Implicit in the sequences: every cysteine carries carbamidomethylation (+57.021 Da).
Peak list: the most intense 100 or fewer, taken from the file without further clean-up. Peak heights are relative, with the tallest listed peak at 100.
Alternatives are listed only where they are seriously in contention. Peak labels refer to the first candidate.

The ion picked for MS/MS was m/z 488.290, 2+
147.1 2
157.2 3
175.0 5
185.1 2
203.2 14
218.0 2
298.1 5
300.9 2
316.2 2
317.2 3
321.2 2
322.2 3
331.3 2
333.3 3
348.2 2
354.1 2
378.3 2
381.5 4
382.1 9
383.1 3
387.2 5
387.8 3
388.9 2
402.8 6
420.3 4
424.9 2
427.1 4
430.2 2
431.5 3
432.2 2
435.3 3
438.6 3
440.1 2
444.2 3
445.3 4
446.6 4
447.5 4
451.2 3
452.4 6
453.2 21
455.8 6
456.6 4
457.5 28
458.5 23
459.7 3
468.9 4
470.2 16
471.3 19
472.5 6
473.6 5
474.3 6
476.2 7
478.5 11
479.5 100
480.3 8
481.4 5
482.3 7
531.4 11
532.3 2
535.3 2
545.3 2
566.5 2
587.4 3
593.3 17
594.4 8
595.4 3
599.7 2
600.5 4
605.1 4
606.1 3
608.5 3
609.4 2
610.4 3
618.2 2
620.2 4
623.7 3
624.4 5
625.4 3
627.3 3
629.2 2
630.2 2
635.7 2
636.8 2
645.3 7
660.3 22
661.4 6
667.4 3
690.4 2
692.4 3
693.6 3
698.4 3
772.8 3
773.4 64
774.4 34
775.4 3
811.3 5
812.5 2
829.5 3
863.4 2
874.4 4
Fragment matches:
147.1	y1+ +K
218.0	y2+ +A
331.3	y3+ +L
531.4	y5+ +SL
660.3	y6+ +E
773.4	y7+ +L
203.2	b2+ +TT
316.2	b3+ +L
445.3	b4+ +E
645.3	b6+ +SL
829.5	b8+ +LA
185.1	b2-H2O+
627.3	b6-H2O+
175.0	a2+
479.5	p-H2O++
661.4	y6+ isotope
774.4	y7+ isotope
Suggested sequence: TTLESLLAK
Confidence: 99%
Molecular formula: C43H78N10O15
Backbone bonds with an ion: 6 of 8
Source protein: Cystathionine beta-lyase, chloroplastic (KP509_12G044700, A0A8T2TIM7)
Protein's organism: Ceratopteris richardii
Precursor neutral mass: 974.565 Da
Order not fixed by the main ion series: S5-L6

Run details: organism=Ceratopteris richardii. The proteins were cleaved with trypsin. Instrument | Orbitrap Fusion. Low-resolution MS/MS; allow 0.5 m/z on fragment masses.